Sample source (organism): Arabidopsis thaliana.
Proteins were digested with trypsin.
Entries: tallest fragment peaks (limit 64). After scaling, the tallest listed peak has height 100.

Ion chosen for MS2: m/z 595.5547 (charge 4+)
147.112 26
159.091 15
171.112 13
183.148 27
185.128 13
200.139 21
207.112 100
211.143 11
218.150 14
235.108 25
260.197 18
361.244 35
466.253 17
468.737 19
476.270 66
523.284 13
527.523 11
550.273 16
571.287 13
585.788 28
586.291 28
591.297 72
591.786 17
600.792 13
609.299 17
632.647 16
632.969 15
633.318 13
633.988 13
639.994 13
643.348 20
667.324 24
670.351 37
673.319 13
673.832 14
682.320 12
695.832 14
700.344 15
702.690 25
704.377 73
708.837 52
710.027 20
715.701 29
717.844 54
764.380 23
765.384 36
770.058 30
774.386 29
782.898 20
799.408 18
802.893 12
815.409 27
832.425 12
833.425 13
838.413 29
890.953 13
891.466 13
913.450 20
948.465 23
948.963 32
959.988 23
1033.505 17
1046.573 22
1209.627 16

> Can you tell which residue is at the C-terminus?
Residue: lysine (K).

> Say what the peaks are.
y1 147.112
int. AV 171.112
a2 207.112
b2 235.108
y2 260.197
y3 361.244
y4 476.270
b10^2 585.788
b10^2 13C 586.291
y5 591.297
y16^3 639.994
b11^2 667.324
b6-H2O 682.320
b6 700.344
y6 704.377
b12-H2O^2 708.837
y18^3 715.701
b12^2 717.844
b13-H2O^2 765.384
y19^3 770.058
b13^2 774.386
y7-NH3 815.409
b14^2 838.413
y15^2 890.953
b9 1033.505
y9 1046.573
y10 1209.627

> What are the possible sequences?
#1 AYNIHTYAVHYTLQLDN(+0.98)TIK 99%

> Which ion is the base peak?
The peak at m/z 207.112 comes from a2, that is, the first 2 residues (AY), charge 1+, minus CO.

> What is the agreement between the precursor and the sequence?
We calculate m/z 595.5549, so the error is -0.4 ppm.

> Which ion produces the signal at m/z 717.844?
For m/z 717.844, the assignment is b12^2: the first 12 residues (AYNIHTYAVHYT), charge 2+.

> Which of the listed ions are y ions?
y1, y2, y3, y4, y5, y6, y9, y10, y15, y16, y18 and y19.